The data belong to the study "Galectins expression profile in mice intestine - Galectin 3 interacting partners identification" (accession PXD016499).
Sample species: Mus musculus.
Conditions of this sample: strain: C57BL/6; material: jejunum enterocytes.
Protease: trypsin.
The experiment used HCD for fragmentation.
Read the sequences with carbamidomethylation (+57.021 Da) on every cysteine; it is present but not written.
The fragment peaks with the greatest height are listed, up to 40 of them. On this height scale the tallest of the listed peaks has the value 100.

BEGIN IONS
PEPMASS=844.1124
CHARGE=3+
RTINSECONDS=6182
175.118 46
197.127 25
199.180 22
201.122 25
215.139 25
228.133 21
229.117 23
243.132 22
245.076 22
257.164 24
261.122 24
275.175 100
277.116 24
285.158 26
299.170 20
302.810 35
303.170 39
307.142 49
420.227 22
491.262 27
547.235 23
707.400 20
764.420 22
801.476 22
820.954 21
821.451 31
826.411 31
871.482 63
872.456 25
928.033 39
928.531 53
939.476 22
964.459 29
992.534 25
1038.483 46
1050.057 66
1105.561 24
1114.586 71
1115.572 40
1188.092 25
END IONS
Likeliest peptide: [Acetyl]-LFEDELTLDNLTRPQLVALCK
How sure: 65%
Precursor neutral mass: 2529.315 Da
Fragment annotation: a2 275.18, y19^2 1114.59, y18^2 1050.06, y15^2 871.48, y8 928.53, y2 307.14, y16^2 928.03, b2 303.17, y14^2 13C 821.45, y4 491.26, b2-H2O 285.16, int. LT 215.14, int. LT-H2O 197.13, y17^2 992.53, int. LD-CO 201.12, int. FE 277.12, y19-H2O^2 1105.56, b4 547.24, int. LD 229.12, y3 420.23, int. ED 245.08, int. EL 243.13, y13^2 764.42, int. NL 228.13, y14^2 820.95